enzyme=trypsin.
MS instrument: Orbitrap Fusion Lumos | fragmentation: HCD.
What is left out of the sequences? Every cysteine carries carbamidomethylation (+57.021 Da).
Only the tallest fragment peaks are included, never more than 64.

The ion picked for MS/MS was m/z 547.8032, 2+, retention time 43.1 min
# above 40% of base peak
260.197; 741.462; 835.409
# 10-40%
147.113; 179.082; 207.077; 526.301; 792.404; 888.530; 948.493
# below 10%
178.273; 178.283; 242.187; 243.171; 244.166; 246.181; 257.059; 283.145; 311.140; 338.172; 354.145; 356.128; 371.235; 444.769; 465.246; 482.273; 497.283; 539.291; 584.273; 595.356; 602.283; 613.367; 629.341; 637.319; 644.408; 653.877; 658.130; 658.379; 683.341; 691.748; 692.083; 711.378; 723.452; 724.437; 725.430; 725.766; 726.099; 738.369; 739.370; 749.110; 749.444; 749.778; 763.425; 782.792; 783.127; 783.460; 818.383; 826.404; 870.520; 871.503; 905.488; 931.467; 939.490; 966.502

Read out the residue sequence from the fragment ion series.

The precursor, m/z 547.8032 with charge state 2+, has neutral mass 1093.592 Da.

Take water plus a proton (19.018) as the start and read the y series from the C-terminus:
y1 147.113: +128.095 = K
y2 260.197: +113.084 = L/I
y? 644.408: +384.211 = residues not identified by this step
y? 741.462: +97.054 = P
y? 888.530: +147.068 = F
Step from the last y ion to MH+: 206.07 = Y with the terminal +43.01

b series, N-terminal end first, starting from the mass of a proton (1.007):
b1 207.077: +206.070 = Y with the terminal +43.01
b2 354.145: +147.068 = F
b? 835.409: +481.264 = residues not identified by this step
b? 948.493: +113.084 = L/I
Mass difference, last b ion to MH+ minus H2O: 128.10 = K

Reading, N- to C-terminus: [Carbamyl]-YFP[384.211]LK (unresolved stretches are given as masses). Mass does not tell L from I, so L stands for either.

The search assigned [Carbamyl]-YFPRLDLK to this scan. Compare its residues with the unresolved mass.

RLD accounts for the 384.211 gap (calc. 384.212).
Total: 1093.592 Da calculated, 1093.592 Da from the precursor.

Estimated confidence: 0.85
Matched peaks:
y1 147.113
a1 179.082
b1 207.077
y2-H2O 242.187
y2-NH3 243.171
y2 260.197
b2 354.145
y6(2+) 371.235
y7(2+) 444.769
PRLD internal 482.273
precursor-NH3(2+) 539.291
PRLDL internal 595.356
y5 644.408
y6-H2O 723.452
y6-NH3 724.437
y6 741.462
b6-NH3 818.383
b6 835.409
y7-H2O 870.520
y7-NH3 871.503
y7 888.530
b7-NH3 931.467
b7 948.493